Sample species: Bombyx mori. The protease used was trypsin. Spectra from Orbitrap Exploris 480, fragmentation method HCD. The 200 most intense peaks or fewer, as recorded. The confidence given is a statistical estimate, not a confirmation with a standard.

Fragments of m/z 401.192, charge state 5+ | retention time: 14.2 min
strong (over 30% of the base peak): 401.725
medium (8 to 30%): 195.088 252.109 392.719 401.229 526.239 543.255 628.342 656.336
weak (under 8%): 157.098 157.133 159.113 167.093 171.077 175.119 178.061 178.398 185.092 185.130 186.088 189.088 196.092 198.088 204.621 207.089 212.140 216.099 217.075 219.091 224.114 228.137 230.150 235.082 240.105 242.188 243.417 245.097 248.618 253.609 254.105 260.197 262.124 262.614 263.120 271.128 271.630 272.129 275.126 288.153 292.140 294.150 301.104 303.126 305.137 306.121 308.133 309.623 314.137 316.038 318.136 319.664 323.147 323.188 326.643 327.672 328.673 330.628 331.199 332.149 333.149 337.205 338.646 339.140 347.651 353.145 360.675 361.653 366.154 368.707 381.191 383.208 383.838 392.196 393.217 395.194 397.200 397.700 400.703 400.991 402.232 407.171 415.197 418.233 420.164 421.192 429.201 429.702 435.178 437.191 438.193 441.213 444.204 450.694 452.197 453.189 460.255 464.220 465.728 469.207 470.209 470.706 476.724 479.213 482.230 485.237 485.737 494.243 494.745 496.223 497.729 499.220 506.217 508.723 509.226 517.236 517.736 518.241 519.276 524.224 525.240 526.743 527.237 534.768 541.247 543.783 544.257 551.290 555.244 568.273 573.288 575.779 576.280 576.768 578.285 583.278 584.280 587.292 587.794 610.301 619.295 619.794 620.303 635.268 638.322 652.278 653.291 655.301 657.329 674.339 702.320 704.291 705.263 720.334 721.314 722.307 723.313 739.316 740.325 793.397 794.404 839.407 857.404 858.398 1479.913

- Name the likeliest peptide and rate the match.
  IANHNSQSVGHHHTSTM(ox)K 99%

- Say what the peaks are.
  294.150 = y2; 395.194 = y3; 482.230 = y4; 583.278 = y5; 292.140 = y5++; 720.334 = y6; 360.675 = y6++; 857.404 = y7; 429.201 = y7++; 497.729 = y8++; 526.239 = y9++; 575.779 = y10++; 619.295 = y11++; 185.130 = b2; 573.288 = b11++; 230.150 = y2-CH4SO; 331.199 = y3-CH4SO; 418.233 = y4-CH4SO; 464.220 = y4-H2O; 656.336 = y6-CH4SO; 702.320 = y6-H2O; 328.673 = y6-CH4SO++; 793.397 = y7-CH4SO; 397.200 = y7-CH4SO++; 494.243 = y9-CH4SO++; 517.236 = y9-H2O++; 587.292 = y11-CH4SO++; 157.133 = a2; 397.700 = y7-CH4SO++ isotope; 429.702 = y7++ isotope; 494.745 = y9-CH4SO++ isotope; 517.736 = y9-H2O++ isotope; 518.241 = y9-H2O++ 2nd isotope; 526.743 = y9++ isotope; 576.280 = y10++ isotope; 584.280 = y5 isotope; 587.794 = y11-CH4SO++ isotope; 619.794 = y11++ isotope; 794.404 = y7-CH4SO isotope